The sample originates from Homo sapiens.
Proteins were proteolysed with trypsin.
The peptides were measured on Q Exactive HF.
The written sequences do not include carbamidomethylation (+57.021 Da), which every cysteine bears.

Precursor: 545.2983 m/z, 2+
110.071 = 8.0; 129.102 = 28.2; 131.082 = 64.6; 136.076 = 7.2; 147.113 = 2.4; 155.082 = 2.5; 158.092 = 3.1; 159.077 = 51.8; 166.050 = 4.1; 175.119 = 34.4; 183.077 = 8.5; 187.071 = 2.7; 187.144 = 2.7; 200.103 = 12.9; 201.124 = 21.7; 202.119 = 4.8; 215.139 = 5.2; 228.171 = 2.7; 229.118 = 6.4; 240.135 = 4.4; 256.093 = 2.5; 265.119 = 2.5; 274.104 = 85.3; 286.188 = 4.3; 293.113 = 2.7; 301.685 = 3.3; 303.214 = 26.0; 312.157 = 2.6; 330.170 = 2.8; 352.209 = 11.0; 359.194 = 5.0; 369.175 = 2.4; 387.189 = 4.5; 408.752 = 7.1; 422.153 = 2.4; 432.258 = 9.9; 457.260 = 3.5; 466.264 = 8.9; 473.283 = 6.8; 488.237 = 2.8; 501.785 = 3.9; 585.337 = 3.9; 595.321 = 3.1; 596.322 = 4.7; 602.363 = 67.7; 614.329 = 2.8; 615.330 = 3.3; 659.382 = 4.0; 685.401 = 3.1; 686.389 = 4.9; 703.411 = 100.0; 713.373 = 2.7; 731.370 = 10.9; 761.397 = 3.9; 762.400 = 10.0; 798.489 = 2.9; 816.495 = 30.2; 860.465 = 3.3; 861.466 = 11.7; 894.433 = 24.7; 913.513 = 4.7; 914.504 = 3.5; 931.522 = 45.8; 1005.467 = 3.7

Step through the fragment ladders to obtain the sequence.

The precursor's neutral mass is 1088.582 Da, given m/z 545.2983 and charge 2+.

y ladder from the C-terminus, baseline water + proton = 19.018:
y1 175.119: +156.101 = R
y2 303.214: +128.095 = K
y3 432.258: +129.044 = E
y5 602.363: +170.105 = tentatively A + V, or G + L/I, order unknown
y6 703.411: +101.048 = T
y7 816.495: +113.084 = L/I
y8 931.522: +115.027 = D
Going from the last y ion to the whole peptide (MH+): 158.07 = tentatively A + S, or G + T, order unknown

b series from the N-terminal end, starting value H+ (1.007):
b2 159.077: +158.070 = tentatively A + S, or G + T, order unknown
b3 274.104: +115.027 = D
b4 387.189: +113.085 = L/I
b5 488.237: +101.048 = T

Together the steps give <158.070>DLT<170.105>EKR, with each open stretch written as its mass. L is written for L/I.

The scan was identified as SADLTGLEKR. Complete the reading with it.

158.070 Da is SA, whose residues add up to 158.069.
170.105 Da is GL, whose residues add up to 170.106.
Calculated mass 1088.583 Da; observed 1088.582 Da.

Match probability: 0.99
Ions assigned:
131.082  a2+
158.092  y1-NH3+
159.077  b2+
175.119  y1+
187.071  int AD
187.144  int LT-CO
201.124  int DL-CO
215.139  int LT
229.118  int DL
256.093  b3-H2O+
274.104  b3+
286.188  y2-NH3+
301.685  y5++
303.214  y2+
352.209  y6++
359.194  a4+
369.175  b4-H2O+
387.189  b4+
408.752  y7++
432.258  y3+
457.260  y8-H2O++
466.264  y8++
488.237  b5+
501.785  y9++
585.337  y5-NH3+
602.363  y5+
685.401  y6-H2O+
686.389  y6-NH3+
703.411  y6+
798.489  y7-H2O+
816.495  y7+
913.513  y8-H2O+
914.504  y8-NH3+
931.522  y8+